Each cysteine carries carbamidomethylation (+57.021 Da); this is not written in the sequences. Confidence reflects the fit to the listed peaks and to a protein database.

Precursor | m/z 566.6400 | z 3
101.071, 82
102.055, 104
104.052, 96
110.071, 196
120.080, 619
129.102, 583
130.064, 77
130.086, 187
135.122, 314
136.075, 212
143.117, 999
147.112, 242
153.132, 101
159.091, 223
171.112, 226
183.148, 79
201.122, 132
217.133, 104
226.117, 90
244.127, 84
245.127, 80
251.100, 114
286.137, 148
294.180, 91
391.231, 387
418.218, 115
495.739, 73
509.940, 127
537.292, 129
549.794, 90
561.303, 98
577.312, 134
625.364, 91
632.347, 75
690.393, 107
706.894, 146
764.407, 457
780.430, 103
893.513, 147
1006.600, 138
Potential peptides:
1) GIDYDKLIVRFGSSK - 0.99
PTMs: none
Formula: C77H124N20O23
Calculated monoisotopic mass: 1696.9148 Da
Precursor error: -9.8 ppm
Cleavages seen: 7 of 14
Organism: Homo sapiens
Annotation: 120.08 (immonium F); 129.10 (y1-H2O); 130.09 (y1-NH3); 136.08 (immonium Y); 143.12 (a2); 147.11 (y1); 171.11 (b2); 244.13 (int(DK)); 286.14 (b3); 509.94 (y13^3); 625.36 (y11^2); 706.89 (y12^2); 764.41 (y13^2); 780.43 (y7); 893.51 (y8); 1006.60 (y9)

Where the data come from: This sample is of Homo sapiens origin. Proteomic profiling of the brain-metastatic breast cancer cell line 231-BR, looking for biomarkers and therapeutic targets of brain metastasis. The runs appear to be fractions or samples (S1-S4) with replicate injections. Proteins were cut into peptides with trypsin. Peptide fragmentation: HCD.